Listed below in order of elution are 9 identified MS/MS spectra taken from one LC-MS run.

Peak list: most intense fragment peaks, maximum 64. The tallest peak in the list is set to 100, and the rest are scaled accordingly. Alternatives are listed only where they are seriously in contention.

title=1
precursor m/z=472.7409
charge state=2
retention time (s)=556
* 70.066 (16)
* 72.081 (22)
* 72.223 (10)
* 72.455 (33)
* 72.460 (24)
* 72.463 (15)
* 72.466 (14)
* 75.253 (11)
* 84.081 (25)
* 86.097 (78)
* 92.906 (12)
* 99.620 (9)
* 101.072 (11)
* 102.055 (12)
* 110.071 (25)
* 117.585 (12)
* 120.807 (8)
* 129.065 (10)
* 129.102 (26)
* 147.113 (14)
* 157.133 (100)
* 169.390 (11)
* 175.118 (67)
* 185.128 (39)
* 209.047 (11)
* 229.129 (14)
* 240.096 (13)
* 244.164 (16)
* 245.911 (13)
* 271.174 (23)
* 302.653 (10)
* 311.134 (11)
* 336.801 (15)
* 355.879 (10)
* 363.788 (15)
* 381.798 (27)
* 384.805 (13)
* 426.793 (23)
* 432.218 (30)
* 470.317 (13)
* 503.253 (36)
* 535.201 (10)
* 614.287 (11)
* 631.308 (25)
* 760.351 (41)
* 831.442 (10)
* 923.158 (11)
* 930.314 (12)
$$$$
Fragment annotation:
m/z 86.097: imm. L/I
m/z 101.072: imm. Q
m/z 102.055: imm. E
m/z 129.065: int. AG
m/z 157.133: a2
m/z 175.118: y1
m/z 185.128: b2
m/z 432.218: y4
m/z 503.253: y5
m/z 614.287: y6-NH3
m/z 631.308: y6
m/z 760.351: y7
Potential peptides:
- AIEQAGAER - 95%
Calculated mass: 943.4723 Da; Explained intensity: 45%; Residues the ladder does not order: A1-I2, G6-E8

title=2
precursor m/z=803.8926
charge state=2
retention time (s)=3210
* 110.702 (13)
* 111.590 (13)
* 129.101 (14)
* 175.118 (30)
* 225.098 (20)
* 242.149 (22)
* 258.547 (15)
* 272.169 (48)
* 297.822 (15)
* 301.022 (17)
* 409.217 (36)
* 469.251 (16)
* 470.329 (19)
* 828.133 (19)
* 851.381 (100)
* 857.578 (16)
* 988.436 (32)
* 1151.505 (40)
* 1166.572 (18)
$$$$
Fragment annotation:
m/z 175.118: y1
m/z 242.149: b3
m/z 409.217: y3
m/z 851.381: y7
m/z 988.436: y8
m/z 1151.505: y9
Potential peptides:
- AGITLYHPETDSFR - 90%
Calculated mass: 1605.7787 Da; Explained intensity: 52%; Residues the ladder does not order: A1-I3, T4-L5, P8-D11, S12-F13

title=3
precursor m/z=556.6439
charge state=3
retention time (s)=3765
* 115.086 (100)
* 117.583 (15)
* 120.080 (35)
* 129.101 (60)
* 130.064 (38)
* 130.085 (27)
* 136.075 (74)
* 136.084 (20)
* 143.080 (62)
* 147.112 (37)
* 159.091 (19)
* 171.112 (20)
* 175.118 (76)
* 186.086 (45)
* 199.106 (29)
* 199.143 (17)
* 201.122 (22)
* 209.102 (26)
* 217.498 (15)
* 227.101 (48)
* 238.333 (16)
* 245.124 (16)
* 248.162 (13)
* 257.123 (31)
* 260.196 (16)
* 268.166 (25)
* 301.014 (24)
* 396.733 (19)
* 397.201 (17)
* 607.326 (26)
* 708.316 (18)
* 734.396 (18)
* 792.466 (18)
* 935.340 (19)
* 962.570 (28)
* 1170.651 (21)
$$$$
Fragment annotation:
m/z 115.086: a2
m/z 129.101: y1-H2O
m/z 130.085: y1-NH3
m/z 136.075: imm. Y
m/z 143.080: b2
m/z 147.112: y1
m/z 257.123: int. AGQ
m/z 260.196: y2
m/z 396.733: y6²⁺
m/z 792.466: y6
m/z 962.570: y8
m/z 1170.651: y10
Potential peptides:
- AAGQAVAHAVLQQYLK - 90%
Calculated mass: 1666.9155 Da; Explained intensity: 45%; Residues the ladder does not order: G3-V6, A7-H8, A9-V10, L11-Y14

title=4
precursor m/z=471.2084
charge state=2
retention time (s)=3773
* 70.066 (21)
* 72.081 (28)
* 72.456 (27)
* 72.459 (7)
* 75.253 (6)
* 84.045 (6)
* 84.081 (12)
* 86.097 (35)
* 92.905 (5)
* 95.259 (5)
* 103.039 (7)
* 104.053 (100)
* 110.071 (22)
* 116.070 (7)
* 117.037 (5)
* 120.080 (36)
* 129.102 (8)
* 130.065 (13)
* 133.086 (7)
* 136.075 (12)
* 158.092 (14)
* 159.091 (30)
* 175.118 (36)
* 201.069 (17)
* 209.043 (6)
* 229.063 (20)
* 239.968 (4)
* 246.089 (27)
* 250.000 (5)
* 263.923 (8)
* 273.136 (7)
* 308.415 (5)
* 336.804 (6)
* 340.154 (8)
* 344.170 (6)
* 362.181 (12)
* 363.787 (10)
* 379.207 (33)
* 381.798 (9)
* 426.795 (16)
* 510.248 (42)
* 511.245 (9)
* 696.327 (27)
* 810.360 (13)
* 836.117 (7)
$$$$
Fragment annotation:
m/z 104.053: imm. M
m/z 120.080: imm. F
m/z 158.092: y1-NH3
m/z 159.091: imm. W
m/z 175.118: y1
m/z 229.063: b2-NH3
m/z 246.089: b2
m/z 340.154: y5-NH3²⁺
m/z 362.181: y3-NH3
m/z 379.207: y3
m/z 510.248: y4
m/z 696.327: y5
m/z 810.360: y6
Potential peptides:
- MNWMGFR - 99%
Calculated mass: 940.4048 Da; Explained intensity: 54%; Residues the ladder does not order: G5-F6

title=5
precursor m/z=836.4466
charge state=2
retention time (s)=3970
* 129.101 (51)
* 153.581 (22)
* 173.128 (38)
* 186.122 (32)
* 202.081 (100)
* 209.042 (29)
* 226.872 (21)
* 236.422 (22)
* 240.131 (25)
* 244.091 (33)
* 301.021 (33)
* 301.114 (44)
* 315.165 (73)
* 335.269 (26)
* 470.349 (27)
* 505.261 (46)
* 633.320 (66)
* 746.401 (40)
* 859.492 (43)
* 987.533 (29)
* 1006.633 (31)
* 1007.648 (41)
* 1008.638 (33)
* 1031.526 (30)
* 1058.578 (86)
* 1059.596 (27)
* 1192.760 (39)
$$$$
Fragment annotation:
m/z 129.101: y1-H2O
m/z 173.128: a2
m/z 301.114: int. DQG
m/z 505.261: y4
m/z 633.320: y5
m/z 746.401: y6
m/z 859.492: y7
m/z 987.533: y8
m/z 1058.578: y9
Potential peptides:
- VTDQGLAQLIQTQEK - 90%
Calculated mass: 1670.8839 Da; Explained intensity: 41%; Residues the ladder does not order: V1-L6, T12-K15

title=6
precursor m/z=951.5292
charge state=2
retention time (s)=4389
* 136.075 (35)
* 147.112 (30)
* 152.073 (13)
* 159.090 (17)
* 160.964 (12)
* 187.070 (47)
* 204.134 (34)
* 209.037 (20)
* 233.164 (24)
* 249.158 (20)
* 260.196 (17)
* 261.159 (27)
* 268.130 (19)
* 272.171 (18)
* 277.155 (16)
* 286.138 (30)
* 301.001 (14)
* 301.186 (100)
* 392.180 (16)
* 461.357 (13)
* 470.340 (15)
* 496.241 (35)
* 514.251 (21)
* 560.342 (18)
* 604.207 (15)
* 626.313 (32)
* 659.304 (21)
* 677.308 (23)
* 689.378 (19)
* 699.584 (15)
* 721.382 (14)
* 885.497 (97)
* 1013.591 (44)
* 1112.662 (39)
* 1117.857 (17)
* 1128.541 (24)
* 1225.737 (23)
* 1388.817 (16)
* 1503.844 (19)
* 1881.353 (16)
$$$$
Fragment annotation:
m/z 136.075: imm. Y
m/z 147.112: y1
m/z 187.070: b2
m/z 249.158: int. YL-CO
m/z 260.196: y2
m/z 268.130: b3-H2O
m/z 277.155: int. YL
m/z 286.138: b3
m/z 392.180: int. LDY
m/z 496.241: b5-H2O
m/z 514.251: b5
m/z 560.342: y5
m/z 626.313: int. PVEGDK
m/z 659.304: b6-H2O
m/z 677.308: b6
m/z 689.378: y6
m/z 885.497: y8
m/z 1013.591: y9
m/z 1112.662: y10
m/z 1225.737: y11
m/z 1388.817: y12
m/z 1503.844: y13
Potential peptides:
- EGVLDYLVKPVEGDKLK - 99%
Calculated mass: 1901.0510 Da; Explained intensity: 61%; Residues the ladder does not order: E1-G2, P10-V11, G13-K15

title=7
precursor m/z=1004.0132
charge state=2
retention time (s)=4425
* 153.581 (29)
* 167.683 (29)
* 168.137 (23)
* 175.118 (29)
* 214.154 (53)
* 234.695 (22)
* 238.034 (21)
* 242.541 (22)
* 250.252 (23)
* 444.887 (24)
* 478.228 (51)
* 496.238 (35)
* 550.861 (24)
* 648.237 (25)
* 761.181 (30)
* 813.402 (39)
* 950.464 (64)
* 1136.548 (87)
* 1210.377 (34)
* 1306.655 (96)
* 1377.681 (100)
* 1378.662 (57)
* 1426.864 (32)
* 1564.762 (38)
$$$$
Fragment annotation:
m/z 175.118: y1
m/z 214.154: a2
m/z 813.402: y7
m/z 950.464: y8
m/z 1136.548: y9
m/z 1306.655: y11
m/z 1377.681: y12
Potential peptides:
- QLTTSVAGLWHSVSYTTR - 90%
Calculated mass: 2006.0221 Da; Explained intensity: 47%; Residues the ladder does not order: Q1-V6, G8-L9, S12-T17

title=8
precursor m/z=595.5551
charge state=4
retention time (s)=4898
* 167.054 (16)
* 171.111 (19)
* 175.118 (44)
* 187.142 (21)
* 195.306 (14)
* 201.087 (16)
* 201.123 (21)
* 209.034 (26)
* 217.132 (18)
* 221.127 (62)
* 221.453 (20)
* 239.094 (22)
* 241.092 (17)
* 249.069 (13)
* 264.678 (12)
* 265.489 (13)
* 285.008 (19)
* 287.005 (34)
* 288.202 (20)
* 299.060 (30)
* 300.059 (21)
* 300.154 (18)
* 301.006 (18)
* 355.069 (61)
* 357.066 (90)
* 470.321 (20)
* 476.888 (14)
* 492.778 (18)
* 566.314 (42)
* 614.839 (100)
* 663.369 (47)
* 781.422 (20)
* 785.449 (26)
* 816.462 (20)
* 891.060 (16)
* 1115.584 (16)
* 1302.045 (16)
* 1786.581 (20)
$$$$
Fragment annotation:
m/z 175.118: y1
m/z 221.127: a2
m/z 288.202: y2
m/z 492.778: y9²⁺
m/z 566.314: y10²⁺
m/z 614.839: y11²⁺
m/z 663.369: y12²⁺
m/z 781.422: y7-NH3
Potential peptides:
- TFMLHYNFPPFSVGEARPLR - 90%
Calculated mass: 2378.1994 Da; Explained intensity: 34%; Residues the ladder does not order: T1-F8, S12-P18

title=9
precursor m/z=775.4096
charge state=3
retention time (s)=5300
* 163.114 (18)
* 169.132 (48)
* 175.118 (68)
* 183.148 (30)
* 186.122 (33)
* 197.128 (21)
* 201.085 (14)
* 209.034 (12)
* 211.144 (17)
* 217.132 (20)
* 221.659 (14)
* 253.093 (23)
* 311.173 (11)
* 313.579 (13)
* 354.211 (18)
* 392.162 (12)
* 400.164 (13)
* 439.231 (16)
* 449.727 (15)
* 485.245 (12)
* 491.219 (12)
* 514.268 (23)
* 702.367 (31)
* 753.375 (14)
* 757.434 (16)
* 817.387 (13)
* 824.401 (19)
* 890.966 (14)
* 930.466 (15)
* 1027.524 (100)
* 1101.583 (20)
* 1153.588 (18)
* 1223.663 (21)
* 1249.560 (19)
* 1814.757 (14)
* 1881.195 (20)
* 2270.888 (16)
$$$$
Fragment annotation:
m/z 169.132: int. PV-CO
m/z 175.118: y1
m/z 183.148: a2
m/z 197.128: int. PV
m/z 211.144: b2
m/z 514.268: y8²⁺
m/z 702.367: y5
m/z 817.387: y6
m/z 930.466: y7
m/z 1027.524: y8
m/z 1101.583: b10
m/z 1223.663: y10
Potential peptides:
- LPDKLMFAGQPVPLDNWQVR - 90%
Calculated mass: 2323.2147 Da; Explained intensity: 50%; Residues the ladder does not order: L1-P2, D3-Q10, P11-V12, N16-V19

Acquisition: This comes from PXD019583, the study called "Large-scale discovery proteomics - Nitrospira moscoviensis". This sample is of Nitrospira moscoviensis origin. Recorded for this sample: run type: fraction series; strain: M-1; genome: NZ_CP011801.1; material: cells; medium: NOB mineral salts medium with nitrite; setting: membrane bioreactor, steady state; extract: soluble protein fraction, high pH reversed-phase fractionated; fraction: high pH fraction 8. Protease used: trypsin. The experiment used Q Exactive as its mass spectrometer.